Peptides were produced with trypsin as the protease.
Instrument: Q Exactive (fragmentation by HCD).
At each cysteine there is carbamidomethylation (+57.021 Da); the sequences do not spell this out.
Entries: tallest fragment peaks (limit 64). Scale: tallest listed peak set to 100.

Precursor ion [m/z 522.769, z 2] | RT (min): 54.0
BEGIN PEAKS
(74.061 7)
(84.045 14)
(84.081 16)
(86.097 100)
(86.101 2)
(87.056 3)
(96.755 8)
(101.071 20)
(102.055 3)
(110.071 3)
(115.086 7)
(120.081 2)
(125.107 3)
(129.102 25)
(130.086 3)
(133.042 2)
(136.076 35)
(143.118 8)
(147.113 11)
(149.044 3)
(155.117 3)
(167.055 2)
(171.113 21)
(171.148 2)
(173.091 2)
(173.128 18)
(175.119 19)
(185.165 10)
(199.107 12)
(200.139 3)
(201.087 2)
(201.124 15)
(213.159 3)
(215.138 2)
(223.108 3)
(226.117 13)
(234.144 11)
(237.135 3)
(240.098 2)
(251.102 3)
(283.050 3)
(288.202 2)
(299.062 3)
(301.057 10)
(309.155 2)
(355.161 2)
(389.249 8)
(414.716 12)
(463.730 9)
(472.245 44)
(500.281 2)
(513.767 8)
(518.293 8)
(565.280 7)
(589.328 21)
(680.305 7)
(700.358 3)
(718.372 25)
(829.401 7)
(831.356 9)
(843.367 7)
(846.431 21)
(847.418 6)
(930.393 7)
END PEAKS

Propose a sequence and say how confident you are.
TPQEAETLR - almost certain, 99%

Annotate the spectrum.
* 86.10 = immonium L/I
* 472.25 = y8++
* 718.37 = y6
* 846.43 = y7
* 171.11 = a2
* 589.33 = y5
* 101.07 = immonium Q
* 175.12 = y1
* 84.05 = immonium E-H2O
* 226.12 = int(PQ)
* 199.11 = b2
* 414.72 = y7-H2O++
* 463.73 = y8-NH3++
* 513.77 = parent-H2O++
* 389.25 = y3
* 518.29 = y4
* 74.06 = a1
* 829.40 = y7-NH3
* 102.06 = immonium E
* 700.36 = y6-H2O
* 355.16 = int(PQE)
* 215.14 = int(TL)
* 500.28 = y4-H2O
* 201.09 = int(EA)
* 288.20 = y2
* 173.09 = int(EA-CO)
* 309.16 = b3-H2O